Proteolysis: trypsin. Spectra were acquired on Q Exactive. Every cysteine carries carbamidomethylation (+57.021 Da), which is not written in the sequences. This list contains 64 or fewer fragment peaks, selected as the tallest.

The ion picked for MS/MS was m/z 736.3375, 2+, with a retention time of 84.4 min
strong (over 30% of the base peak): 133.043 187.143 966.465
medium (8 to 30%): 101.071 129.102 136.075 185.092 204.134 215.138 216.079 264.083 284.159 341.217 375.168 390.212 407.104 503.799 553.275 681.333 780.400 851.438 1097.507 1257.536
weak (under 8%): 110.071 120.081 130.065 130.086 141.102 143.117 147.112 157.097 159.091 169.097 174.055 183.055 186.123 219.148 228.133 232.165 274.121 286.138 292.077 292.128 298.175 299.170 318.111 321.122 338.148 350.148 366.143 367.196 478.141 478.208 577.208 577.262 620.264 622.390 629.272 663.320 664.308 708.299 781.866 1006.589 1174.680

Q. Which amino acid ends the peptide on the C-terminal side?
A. The residue is lysine (K).

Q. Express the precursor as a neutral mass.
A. The calculation (m/z − 1.00728) × 2 returns 1470.660 Da.

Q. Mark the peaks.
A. 147.112 is y(1); 204.134 is y(2); 390.212 is y(3); 553.275 is y(4); 681.333 is y(5); 780.400 is y(6); 851.438 is y(7); 966.465 is y(8); 1097.507 is y(9); 1257.536 is y(10); 629.272 is y(10) 2+; 215.138 is b(2); 375.168 is b(3); 129.102 is y(1)-H2O; 130.086 is y(1)-NH3; 186.123 is y(2)-H2O; 664.308 is y(5)-NH3; 620.264 is y(10)-H2O 2+; 187.143 is a(2); 228.133 is int. VQ; 264.083 is int. CM-CO; 274.121 is int. LC; 286.138 is int. DAV; 292.077 is int. CM; 292.128 is int. QY; 299.170 is int. AVQ; 318.111 is int. MDA; 350.148 is int. YW; 407.104 is int. CMD; 478.141 is int. CMDA; 478.208 is int. QYW; 101.071 is Imm-Q; 133.043 is Imm-C(cam); 136.075 is Imm-Y; 159.091 is Imm-W

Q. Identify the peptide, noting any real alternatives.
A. TLCMDAVQYWGK (85%) / TICMDAVQYWGK (10%)
The sequence fits with Ile and with Leu.